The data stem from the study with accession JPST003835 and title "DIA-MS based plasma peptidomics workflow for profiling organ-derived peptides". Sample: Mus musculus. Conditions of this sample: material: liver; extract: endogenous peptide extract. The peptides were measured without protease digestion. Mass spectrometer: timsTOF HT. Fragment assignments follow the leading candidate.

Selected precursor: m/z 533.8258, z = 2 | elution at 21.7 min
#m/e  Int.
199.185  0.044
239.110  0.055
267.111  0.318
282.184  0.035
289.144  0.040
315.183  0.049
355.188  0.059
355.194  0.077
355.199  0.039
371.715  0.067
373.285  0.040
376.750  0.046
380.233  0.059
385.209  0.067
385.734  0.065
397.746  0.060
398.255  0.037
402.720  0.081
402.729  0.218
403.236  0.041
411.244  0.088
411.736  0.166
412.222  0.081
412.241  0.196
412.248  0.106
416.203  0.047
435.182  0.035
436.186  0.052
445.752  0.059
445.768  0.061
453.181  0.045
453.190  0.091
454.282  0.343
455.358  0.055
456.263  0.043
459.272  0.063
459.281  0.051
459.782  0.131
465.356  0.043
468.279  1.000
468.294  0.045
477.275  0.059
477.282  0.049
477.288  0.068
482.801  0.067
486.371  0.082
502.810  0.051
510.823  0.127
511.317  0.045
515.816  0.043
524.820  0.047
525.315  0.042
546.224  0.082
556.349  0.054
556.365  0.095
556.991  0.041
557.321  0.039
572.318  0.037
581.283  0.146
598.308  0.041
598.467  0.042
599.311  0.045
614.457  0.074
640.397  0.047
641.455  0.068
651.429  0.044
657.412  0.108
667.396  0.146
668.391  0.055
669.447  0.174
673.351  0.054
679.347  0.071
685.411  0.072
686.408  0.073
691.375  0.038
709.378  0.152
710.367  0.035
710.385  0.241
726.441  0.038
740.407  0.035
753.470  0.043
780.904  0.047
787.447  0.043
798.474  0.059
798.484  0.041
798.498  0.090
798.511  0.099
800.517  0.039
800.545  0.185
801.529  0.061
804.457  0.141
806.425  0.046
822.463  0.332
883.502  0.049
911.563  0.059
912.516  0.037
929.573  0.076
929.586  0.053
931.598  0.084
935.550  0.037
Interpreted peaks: {"486.371": "y4", "614.457": "y5", "800.545": "y6", "929.586": "y7", "267.111": "b2", "453.190": "b3", "581.283": "b4", "709.378": "b5", "355.194": "b5++", "822.463": "b6", "411.736": "b6++", "935.550": "b7", "468.279": "b7++", "911.563": "y7-H2O", "435.182": "b3-H2O", "691.375": "b5-H2O", "804.457": "b6-H2O", "402.729": "b6-H2O++", "459.272": "b7-H2O++", "239.110": "a2", "524.820": "prec-H2O++", "525.315": "prec-NH3++", "556.365": "int(WKKL)", "572.318": "int(EWKK)"}
Best match: HEWKKLIL, 99%
PTMs: none
Chemical formula: C52H83N13O11
Theoretical neutral mass: 1065.6335 Da
Explained intensity: 41%
Backbone bonds with an ion: 7 of 7
Precursor neutral mass: 1065.637 Da
Residues the ladder does not order: none